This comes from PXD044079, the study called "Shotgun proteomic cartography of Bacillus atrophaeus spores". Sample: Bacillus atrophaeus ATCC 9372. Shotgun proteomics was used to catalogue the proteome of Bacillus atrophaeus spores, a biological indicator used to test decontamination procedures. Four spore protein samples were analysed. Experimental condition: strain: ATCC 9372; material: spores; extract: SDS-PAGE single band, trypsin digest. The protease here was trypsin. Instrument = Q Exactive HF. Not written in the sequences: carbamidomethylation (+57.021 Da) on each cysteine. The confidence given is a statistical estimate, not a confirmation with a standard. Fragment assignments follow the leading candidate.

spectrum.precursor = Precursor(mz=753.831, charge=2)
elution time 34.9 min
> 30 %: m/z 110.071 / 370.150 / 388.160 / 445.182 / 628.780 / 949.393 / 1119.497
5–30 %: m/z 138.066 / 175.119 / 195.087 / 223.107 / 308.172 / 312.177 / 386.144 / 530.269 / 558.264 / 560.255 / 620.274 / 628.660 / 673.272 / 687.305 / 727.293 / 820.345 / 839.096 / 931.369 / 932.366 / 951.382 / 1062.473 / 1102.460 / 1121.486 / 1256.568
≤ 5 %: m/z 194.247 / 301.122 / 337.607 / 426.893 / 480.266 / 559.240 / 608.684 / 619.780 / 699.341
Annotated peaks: y10++ = 628.780, y9 = 1119.497, immonium H = 110.071, y7 = 949.393, b3 = 388.160, b3-H2O = 370.150, b4 = 445.182, y8 = 1062.473, internal HG = 195.087, y1 = 175.119, y6 = 820.345, b5 = 558.264, y9++ = 560.255, y5 = 673.272, a2 = 223.107, b6 = 687.305, y7-NH3 = 932.366, y10-NH3++ = 620.274, y2 = 312.177, a5 = 530.269, internal HGI = 308.172, y10 = 1256.568, y7-H2O = 931.369, y9-NH3 = 1102.460, y4 = 559.240, y10-H2O++ = 619.780
Peptide call: SYHGIEFNSCHR, very strong
Formula: C64H91N21O20S
Monoisotopic mass: 1505.6470 Da
Explained intensity: 88%
Cleavages seen: 9 of 11
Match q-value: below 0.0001
Species: Bacillus atrophaeus
Observed mass: 1505.647 Da
Residues whose order the peaks leave open: S1-Y2, S9-C10